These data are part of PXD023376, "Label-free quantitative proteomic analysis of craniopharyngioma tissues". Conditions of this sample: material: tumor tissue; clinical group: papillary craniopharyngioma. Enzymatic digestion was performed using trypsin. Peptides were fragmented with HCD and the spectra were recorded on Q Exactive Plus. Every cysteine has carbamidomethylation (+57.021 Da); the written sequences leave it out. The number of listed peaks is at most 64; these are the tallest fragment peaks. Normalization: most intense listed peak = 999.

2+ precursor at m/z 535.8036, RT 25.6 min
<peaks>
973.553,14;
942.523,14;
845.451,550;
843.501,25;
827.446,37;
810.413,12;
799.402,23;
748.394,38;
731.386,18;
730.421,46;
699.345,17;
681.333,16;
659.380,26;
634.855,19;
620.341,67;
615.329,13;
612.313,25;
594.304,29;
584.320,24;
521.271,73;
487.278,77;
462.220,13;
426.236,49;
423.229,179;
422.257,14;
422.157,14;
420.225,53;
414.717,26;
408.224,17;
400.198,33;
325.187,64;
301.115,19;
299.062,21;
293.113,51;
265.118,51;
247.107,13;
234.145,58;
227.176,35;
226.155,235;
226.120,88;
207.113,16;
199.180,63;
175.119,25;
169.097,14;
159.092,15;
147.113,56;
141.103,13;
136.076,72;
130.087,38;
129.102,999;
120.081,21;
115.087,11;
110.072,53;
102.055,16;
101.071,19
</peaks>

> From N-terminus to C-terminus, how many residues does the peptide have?
It has 9 residues.

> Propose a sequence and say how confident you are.
PKPQVTWSK, firm, 99%

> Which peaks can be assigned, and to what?
101.071,imm(Q)
129.102,y1-H2O
130.087,y1-NH3
147.113,y1
159.092,imm(W)
226.120,internal PQ
226.155,b2
234.145,y2
325.187,internal PQV
414.717,y7-NH3(2+)
420.225,y3
423.229,y7(2+)
426.236,internal PQVT
487.278,y8(2+)
521.271,y4
612.313,internal PQVTW
620.341,y5
699.345,internal PQVTWS
748.394,y6
827.446,y7-H2O
845.451,y7
973.553,y8

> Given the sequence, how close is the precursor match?
theoretical_mz=535.8033; error=+0.6 ppm.

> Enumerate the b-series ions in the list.
b2.

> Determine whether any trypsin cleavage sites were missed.
No site was missed.